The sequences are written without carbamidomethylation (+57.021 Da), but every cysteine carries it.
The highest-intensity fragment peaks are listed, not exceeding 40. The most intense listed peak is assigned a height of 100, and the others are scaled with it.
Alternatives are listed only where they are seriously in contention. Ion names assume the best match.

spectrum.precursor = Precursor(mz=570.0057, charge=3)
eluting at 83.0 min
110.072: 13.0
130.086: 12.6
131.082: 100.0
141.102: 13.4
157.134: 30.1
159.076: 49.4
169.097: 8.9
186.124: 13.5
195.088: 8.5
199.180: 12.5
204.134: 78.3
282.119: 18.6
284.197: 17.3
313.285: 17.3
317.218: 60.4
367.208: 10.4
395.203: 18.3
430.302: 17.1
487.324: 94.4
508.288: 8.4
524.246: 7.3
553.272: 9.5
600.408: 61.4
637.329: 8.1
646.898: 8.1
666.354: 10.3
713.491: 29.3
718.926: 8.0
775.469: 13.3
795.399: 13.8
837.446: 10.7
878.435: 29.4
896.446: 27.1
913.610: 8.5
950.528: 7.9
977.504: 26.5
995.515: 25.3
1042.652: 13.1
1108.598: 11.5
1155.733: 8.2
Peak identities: nothing assigned
Proposed sequence: unknown

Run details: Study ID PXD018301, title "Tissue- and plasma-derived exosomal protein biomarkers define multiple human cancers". Species in the dataset: Homo sapiens and Mus musculus. Experimental condition: strain: 4T1 (breast cancer cell line); material: exosomes from cell culture supernatant; extract: sequential ultracentrifugation, tryptic digest. The digesting enzyme was trypsin. Fragmentation: HCD.